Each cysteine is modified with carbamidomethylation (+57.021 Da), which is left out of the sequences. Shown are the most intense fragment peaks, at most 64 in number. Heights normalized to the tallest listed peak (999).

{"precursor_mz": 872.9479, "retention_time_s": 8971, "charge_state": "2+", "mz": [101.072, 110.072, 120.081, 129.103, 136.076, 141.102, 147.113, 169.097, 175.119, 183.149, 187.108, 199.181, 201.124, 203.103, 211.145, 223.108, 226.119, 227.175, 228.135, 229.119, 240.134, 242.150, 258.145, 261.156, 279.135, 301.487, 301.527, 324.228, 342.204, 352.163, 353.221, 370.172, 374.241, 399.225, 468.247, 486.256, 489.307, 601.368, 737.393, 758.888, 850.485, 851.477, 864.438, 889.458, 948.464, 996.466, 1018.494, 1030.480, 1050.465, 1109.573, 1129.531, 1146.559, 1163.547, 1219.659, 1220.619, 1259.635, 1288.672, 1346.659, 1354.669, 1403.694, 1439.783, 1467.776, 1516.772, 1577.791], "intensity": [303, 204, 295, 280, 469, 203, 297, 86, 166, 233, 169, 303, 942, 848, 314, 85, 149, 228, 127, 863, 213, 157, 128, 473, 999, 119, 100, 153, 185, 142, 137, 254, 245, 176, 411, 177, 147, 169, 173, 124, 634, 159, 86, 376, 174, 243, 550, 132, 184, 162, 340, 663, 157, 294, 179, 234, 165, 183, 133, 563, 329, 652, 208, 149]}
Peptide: DILGSIQECQNLLNK
Reliability: very high
Runners-up: n/a
PTMs: only the fixed ones
Formula: C73H125N21O26S
Calculated monoisotopic mass: 1743.8825 Da
Precursor error: -0.7 ppm
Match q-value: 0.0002
Species: Gallus gallus
Order not fixed by the main ion series: D1-I2, C9-Q10, N11-L12
Identified fragments:
- immonium Q, 101.072
- y1-H2O+, 129.103
- y1+, 147.113
- a2+, 201.124
- b2+, 229.119
- internal-LGS-H2O, 240.134
- internal-LGS, 258.145
- y2+, 261.156
- b3+, 342.204
- y3+, 374.241
- b4+, 399.225
- b5-H2O+, 468.247
- b5+, 486.256
- y5+, 601.368
- y13++, 758.888
- precursor-NH3++, 864.438
- y7+, 889.458
- y8+, 1018.494
- y9-NH3+, 1129.531
- y9+, 1146.559
- y10+, 1259.635
- y12+, 1403.694
- y13+, 1516.772

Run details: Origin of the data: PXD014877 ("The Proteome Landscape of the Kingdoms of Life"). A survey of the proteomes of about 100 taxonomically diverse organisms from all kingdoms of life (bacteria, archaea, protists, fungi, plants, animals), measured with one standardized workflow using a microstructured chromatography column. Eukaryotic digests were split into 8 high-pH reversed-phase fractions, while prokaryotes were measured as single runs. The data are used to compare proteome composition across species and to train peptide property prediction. Recorded for this sample: organism: Gallus gallus; fraction: high-pH fraction 7. Cleaved with trypsin. Data were collected with HCD fragmentation on Q Exactive.